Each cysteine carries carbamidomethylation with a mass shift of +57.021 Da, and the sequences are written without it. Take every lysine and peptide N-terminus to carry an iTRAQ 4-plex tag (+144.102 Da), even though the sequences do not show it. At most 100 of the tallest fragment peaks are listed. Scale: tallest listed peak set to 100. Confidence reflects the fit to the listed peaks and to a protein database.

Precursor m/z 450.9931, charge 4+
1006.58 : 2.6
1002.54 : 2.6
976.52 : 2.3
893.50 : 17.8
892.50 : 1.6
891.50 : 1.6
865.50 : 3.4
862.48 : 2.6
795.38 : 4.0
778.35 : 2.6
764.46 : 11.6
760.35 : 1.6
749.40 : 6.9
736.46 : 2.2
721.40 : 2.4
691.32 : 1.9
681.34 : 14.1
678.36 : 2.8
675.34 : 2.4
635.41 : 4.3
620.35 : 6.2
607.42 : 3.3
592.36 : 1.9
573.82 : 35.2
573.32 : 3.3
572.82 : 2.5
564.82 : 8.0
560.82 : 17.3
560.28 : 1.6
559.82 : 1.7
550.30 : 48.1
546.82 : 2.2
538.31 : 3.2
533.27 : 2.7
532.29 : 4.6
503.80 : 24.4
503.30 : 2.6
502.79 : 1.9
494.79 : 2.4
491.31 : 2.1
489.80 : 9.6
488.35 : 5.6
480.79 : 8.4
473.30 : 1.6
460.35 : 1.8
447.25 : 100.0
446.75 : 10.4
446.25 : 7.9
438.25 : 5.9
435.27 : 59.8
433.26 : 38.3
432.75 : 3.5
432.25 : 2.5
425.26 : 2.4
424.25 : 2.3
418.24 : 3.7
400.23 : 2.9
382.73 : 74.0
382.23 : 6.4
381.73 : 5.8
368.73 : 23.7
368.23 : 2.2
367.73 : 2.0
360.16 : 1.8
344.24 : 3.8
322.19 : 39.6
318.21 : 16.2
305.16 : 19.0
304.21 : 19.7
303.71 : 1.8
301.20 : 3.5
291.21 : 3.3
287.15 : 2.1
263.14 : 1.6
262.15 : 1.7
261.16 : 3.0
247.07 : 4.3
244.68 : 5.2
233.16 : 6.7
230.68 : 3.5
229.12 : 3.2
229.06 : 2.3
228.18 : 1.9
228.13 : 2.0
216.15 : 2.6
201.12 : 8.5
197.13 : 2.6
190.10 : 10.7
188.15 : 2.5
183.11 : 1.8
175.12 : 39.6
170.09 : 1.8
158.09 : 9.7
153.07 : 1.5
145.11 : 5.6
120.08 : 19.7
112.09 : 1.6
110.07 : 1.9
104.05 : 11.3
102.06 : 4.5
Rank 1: AKFEELNMDLFR [0.99]
Mods: only the fixed ones
Calculated mass: 1799.9484 Da
Matched intensity: 68%
Backbone bonds with an ion: 11 of 11
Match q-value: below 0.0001
Taxon: Mus musculus
What each peak is: 102.06 = imm E, 104.05 = imm M, 112.09 = imm R-NH3, 120.08 = imm F, 145.11 = whole tag, 158.09 = y1-NH3, 175.12 = y1, 188.15 = a1, 201.12 = DL-CO internal, 216.15 = b1, 228.13 = LN internal, 229.12 = DL internal, 233.16 = LF-CO internal, 244.68 = b2^2, 247.07 = MD internal, 261.16 = LF internal, 305.16 = y2-NH3, 318.21 = b3^2, 322.19 = y2, 360.16 = MDL internal, 382.73 = b4^2, 418.24 = y3-NH3, 435.27 = y3, 438.25 = b5-H2O^2, 447.25 = b5^2, 460.35 = a2, 488.35 = b2, 494.79 = b6-H2O^2, 503.80 = b6^2, 532.29 = y4-H2O, 533.27 = y4-NH3, 550.30 = y4, 560.82 = b7^2, 607.42 = a3, 635.41 = b3, 675.34 = b9-NH3^2, 678.36 = KFEE internal, 681.34 = y5, 736.46 = a4, 764.46 = b4, 778.35 = y6-NH3, 795.38 = y6, 865.50 = a5, 893.50 = b5, 1006.58 = b6

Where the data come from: This sample is of Mus musculus origin. Recorded for this sample: material: sperm; itraq mix: Cmtm4 knockout and wild type. Peptides were produced with trypsin as the protease. Instrument of acquisition: Q Exactive.